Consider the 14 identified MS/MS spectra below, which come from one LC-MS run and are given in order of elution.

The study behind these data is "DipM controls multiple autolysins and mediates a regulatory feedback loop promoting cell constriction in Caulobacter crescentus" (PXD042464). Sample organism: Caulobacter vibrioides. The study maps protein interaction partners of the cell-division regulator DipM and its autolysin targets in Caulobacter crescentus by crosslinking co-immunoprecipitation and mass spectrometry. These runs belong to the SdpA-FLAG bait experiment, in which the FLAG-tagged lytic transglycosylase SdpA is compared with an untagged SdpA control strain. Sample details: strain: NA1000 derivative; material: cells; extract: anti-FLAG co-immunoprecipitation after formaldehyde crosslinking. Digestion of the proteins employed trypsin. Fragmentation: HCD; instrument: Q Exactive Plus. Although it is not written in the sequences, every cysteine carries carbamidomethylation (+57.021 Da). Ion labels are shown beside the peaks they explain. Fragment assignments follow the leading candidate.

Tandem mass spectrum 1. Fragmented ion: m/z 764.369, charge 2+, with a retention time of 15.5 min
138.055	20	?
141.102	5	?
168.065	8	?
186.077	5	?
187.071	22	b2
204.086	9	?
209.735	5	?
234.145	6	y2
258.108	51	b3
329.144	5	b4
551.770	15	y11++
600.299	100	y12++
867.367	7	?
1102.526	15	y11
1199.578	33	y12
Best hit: DAAAPPASAQDAEVSK
Certainty: 90%
Modified residues: none; Formula: C63H102N18O26; Monoisotopic mass: 1526.7213 Da; Bond coverage: 5 of 15; Residues whose order the peaks leave open: D1-A2, P6-V14, S15-K16

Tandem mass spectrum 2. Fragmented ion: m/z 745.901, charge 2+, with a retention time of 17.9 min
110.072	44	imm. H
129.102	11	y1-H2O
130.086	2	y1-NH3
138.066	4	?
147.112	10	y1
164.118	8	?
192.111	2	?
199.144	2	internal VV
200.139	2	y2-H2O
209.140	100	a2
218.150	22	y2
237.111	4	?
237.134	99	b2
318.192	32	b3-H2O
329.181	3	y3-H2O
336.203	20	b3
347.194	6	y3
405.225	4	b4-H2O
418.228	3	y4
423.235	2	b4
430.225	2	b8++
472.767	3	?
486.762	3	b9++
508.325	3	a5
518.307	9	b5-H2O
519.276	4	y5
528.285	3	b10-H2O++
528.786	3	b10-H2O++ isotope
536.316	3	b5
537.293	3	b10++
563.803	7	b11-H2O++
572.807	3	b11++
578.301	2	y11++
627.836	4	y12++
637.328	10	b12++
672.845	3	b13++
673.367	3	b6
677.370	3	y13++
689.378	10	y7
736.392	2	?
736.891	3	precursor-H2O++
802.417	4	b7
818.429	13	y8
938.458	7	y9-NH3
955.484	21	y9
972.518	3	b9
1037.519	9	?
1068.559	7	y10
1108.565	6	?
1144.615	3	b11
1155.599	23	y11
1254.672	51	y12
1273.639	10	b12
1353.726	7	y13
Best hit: HVVSIHEGLTAEAK
Certainty: 99%
Modified residues: none; Formula: C65H107N19O21; Monoisotopic mass: 1489.7889 Da; Bond coverage: 13 of 13; Residues whose order the peaks leave open: none

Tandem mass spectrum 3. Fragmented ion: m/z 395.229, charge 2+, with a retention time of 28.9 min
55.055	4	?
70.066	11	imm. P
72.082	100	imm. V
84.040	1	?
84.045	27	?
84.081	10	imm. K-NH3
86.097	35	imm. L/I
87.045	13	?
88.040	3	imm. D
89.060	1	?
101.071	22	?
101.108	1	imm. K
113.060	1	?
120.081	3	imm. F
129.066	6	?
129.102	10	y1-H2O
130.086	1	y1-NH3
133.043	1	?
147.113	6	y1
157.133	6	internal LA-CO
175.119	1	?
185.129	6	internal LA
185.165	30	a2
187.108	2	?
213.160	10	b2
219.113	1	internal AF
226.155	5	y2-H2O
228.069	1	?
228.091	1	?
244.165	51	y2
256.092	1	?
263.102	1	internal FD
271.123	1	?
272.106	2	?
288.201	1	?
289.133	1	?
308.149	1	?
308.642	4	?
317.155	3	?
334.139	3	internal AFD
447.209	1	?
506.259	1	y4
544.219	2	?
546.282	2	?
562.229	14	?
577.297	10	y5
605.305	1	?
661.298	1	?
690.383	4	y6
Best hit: VLAFDPK
Certainty: 99%
Modified residues: none; Formula: C38H60N8O10; Monoisotopic mass: 788.4432 Da; Bond coverage: 5 of 6; Residues whose order the peaks leave open: F4-D5

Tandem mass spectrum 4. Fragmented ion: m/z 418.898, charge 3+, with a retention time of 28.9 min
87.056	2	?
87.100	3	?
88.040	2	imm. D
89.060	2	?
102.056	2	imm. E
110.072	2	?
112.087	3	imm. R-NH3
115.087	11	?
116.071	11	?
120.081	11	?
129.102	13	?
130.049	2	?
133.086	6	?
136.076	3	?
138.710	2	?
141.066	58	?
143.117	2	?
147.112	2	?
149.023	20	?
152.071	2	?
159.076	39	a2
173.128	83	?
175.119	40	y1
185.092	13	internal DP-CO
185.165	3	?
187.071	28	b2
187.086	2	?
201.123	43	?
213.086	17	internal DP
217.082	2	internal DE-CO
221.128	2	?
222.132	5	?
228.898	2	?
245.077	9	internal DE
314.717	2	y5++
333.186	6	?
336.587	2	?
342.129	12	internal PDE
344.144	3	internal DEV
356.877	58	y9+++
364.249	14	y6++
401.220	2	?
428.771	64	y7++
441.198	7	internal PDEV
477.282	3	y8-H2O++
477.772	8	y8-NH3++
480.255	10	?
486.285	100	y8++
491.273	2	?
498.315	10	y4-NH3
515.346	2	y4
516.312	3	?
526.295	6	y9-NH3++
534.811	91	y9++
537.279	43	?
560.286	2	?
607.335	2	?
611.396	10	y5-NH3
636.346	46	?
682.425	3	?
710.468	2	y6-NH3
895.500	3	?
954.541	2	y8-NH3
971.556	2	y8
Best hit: ADPDEVLALRR
Certainty: 99%
Modified residues: none; Formula: C53H91N17O18; Monoisotopic mass: 1253.6728 Da; Bond coverage: 7 of 10; Residues whose order the peaks leave open: A1-D2, A8-R10
Probably mixed in: SLVGFGTR (2+, m/z 418.74): b2 201.123, y3 333.186, y4 480.255, y5 537.279, y6 636.346

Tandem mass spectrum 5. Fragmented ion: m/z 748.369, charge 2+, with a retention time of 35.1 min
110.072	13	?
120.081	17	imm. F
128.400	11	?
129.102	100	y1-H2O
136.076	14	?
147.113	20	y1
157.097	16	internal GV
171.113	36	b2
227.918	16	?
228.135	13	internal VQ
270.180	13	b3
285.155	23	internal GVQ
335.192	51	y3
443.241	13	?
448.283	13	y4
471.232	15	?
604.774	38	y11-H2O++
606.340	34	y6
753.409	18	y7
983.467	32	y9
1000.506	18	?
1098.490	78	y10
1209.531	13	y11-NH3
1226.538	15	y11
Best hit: LGVQDDDFGTISTK
Certainty: 99%
Modified residues: none; Formula: C64H102N16O25; Monoisotopic mass: 1494.7202 Da; Bond coverage: 9 of 13; Residues whose order the peaks leave open: L1-G2, G9-T10, S12-T13

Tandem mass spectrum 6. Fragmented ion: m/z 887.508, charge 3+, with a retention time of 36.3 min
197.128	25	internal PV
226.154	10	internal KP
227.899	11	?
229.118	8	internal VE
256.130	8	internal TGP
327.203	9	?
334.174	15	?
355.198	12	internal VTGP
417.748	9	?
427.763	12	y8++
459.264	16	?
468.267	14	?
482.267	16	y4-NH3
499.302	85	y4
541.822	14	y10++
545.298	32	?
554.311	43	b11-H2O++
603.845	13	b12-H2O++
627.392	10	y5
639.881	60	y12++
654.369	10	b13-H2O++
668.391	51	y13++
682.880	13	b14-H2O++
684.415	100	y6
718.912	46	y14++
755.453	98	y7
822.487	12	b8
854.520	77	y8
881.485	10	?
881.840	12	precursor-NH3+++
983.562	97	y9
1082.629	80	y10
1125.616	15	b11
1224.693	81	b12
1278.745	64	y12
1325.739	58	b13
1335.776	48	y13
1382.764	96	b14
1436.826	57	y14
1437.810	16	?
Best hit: ATPPRTVVTTTVTGPVVEVAGKPQVR
Certainty: 90%
Modified residues: none; Formula: C117H202N34O36; Monoisotopic mass: 2659.5021 Da; Bond coverage: 12 of 25; Residues whose order the peaks leave open: A1-V8, P15-V16, P23-R26

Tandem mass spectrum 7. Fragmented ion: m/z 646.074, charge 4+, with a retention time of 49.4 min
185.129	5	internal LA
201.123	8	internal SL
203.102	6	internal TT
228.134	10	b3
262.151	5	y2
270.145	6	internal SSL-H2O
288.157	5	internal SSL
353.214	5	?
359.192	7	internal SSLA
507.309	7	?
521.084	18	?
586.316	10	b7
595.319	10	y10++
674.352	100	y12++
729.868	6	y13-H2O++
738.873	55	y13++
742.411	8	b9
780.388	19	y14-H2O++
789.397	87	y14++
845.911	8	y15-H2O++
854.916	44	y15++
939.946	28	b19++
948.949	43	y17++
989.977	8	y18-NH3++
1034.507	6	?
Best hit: AGVSSLAVGMMTEGTTNRDNLTLSR
Certainty: 90%
Modified residues: none; Formula: C104H181N33O39S2; Monoisotopic mass: 2580.2636 Da; Bond coverage: 11 of 24; Residues whose order the peaks leave open: A1-V3, S4-A7, G14-T15, T16-D19, N20-L23, S24-R25

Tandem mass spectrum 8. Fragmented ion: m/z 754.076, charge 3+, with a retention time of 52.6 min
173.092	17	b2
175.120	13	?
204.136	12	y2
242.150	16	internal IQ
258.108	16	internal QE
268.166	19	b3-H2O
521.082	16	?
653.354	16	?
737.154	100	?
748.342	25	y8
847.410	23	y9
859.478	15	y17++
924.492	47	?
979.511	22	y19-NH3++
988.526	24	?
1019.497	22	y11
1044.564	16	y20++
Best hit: ATIQELTDKIKTAVGDDSGLGK
Certainty: 90%
Modified residues: none; Formula: C96H166N26O36; Monoisotopic mass: 2259.1958 Da; Bond coverage: 6 of 21; Residues whose order the peaks leave open: A1-T2, I3-E5, L6-K11, T12-A13, G15-L20, G21-K22

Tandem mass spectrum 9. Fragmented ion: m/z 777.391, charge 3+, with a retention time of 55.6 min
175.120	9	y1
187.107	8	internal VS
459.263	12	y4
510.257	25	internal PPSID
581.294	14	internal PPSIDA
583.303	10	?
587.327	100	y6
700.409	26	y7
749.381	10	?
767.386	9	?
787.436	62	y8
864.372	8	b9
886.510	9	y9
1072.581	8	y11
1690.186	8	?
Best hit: GYDGTGLEAPPSIDAVSLGAGNLR
Certainty: 90%
Modified residues: none; Formula: C100H160N28O36; Monoisotopic mass: 2329.1550 Da; Bond coverage: 8 of 23; Residues whose order the peaks leave open: G1-A9, P10-I13, D14-A15, G19-A20, G21-L23

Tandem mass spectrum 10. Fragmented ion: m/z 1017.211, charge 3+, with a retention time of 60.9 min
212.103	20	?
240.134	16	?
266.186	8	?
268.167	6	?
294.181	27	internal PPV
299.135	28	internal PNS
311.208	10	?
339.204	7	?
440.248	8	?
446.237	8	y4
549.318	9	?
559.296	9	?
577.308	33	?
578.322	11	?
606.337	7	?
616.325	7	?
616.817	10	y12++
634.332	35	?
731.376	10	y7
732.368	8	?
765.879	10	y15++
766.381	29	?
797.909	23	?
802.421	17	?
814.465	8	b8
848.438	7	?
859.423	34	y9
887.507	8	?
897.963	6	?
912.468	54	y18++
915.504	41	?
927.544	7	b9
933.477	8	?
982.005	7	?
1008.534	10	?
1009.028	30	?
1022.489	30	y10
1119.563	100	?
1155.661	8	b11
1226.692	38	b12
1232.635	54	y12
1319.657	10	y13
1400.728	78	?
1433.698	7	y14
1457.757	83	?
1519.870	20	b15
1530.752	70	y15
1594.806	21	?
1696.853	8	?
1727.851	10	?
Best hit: VKVSGTELLLDAPPVPNSPLYGAGVEVGDR
Certainty: 90%
Modified residues: none; Formula: C136H221N35O44; Monoisotopic mass: 3048.6132 Da; Bond coverage: 12 of 29; Residues whose order the peaks leave open: V1-L8, L10-D11, P13-V15, P19-L20, G22-A23, G24-E26, V27-R30

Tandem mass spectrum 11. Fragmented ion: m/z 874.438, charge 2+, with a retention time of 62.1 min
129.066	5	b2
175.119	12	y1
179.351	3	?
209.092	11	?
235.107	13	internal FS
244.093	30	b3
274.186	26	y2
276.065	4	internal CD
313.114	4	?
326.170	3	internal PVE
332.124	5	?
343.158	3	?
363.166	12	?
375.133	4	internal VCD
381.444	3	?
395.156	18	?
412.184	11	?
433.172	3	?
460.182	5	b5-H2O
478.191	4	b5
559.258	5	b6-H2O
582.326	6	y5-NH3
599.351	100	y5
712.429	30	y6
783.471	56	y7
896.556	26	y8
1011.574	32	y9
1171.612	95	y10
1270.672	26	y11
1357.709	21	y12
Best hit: GADFSVCDIALPVEVR
Certainty: 99%
Modified residues: only the fixed ones; Formula: C76H122N20O25S; Monoisotopic mass: 1746.8611 Da; Bond coverage: 12 of 15; Residues whose order the peaks leave open: G1-A2, P12-E14

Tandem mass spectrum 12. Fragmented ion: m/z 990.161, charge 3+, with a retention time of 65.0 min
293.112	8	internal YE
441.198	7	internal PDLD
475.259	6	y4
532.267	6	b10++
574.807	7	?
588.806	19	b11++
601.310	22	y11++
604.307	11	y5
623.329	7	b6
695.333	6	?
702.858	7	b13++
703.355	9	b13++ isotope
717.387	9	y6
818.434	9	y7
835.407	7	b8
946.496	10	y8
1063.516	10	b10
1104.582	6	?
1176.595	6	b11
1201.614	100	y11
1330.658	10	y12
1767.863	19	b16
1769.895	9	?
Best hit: LAHGPFPDLDLIDAYEPSAQTLETQAR
Certainty: 99%
Modified residues: none; Formula: C132H202N34O44; Monoisotopic mass: 2967.4614 Da; Bond coverage: 12 of 26; Residues whose order the peaks leave open: L1-F6, P7-D8, L9-D10, I12-D13, A14-Y15, P17-A19, T24-R27

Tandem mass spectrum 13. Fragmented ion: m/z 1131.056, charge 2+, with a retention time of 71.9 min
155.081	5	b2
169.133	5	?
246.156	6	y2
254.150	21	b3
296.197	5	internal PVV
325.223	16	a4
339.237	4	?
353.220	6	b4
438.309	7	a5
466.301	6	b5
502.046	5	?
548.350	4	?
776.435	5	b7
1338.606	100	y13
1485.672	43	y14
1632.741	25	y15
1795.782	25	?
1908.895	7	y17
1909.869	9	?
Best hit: GPVVLYFFPAAYTAGCTAEAR
Certainty: 90%
Modified residues: only the fixed ones; Formula: C105H153N25O29S; Monoisotopic mass: 2260.0987 Da; Bond coverage: 8 of 20; Residues whose order the peaks leave open: G1-P2, P9-E19, A20-R21

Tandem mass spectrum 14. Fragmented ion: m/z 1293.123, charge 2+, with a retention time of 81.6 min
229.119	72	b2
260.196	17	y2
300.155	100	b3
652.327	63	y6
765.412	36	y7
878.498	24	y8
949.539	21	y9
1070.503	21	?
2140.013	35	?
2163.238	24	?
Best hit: IDAFPTTDEEDASLMALLGGYDLK
Certainty: 90%
Modified residues: none; Formula: C114H177N25O41S; Monoisotopic mass: 2584.2255 Da; Bond coverage: 7 of 23; Residues whose order the peaks leave open: I1-D2, F4-M15, G19-D22, L23-K24